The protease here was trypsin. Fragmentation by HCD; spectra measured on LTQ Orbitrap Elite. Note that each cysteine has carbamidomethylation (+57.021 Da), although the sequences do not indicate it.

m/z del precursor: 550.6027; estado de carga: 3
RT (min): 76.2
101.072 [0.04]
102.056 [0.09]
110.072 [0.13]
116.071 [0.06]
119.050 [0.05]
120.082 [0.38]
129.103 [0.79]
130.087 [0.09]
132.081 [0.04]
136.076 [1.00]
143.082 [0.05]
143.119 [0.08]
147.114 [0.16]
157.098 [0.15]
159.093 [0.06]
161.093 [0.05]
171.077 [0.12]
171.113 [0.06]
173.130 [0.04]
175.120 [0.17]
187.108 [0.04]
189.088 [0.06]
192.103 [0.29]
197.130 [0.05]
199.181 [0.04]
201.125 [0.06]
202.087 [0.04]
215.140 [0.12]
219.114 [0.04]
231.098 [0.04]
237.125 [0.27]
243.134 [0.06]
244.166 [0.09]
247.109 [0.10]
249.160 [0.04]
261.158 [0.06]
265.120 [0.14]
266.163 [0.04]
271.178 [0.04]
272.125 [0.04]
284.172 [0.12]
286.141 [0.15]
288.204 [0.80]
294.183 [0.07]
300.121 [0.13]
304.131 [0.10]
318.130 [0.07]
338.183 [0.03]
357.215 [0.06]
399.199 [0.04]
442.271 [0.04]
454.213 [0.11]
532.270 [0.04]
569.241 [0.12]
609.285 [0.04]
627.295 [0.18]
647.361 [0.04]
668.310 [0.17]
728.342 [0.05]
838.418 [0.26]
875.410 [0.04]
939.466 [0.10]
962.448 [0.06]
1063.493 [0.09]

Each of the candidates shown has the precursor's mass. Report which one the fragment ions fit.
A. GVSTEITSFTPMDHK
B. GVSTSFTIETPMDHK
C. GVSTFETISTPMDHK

GVSTEITSFTPMDHK, option A. Matched b and y ions per candidate: 9 for A, 6 for B and 6 for C.

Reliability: secure
Matched peaks: 102.056: immonium E; 110.072: immonium H; 120.082: immonium F; 129.103: a2; 130.087: y1-17; 147.114: y1; 157.098: b2; 266.163: y2-18; 284.172: y2; 300.121: int(STE-18); 318.130: int(STE); 399.199: y3; 609.285: y5-18; 627.295: y5; 728.342: y6; 875.410: y7; 962.448: y8; 1063.493: y9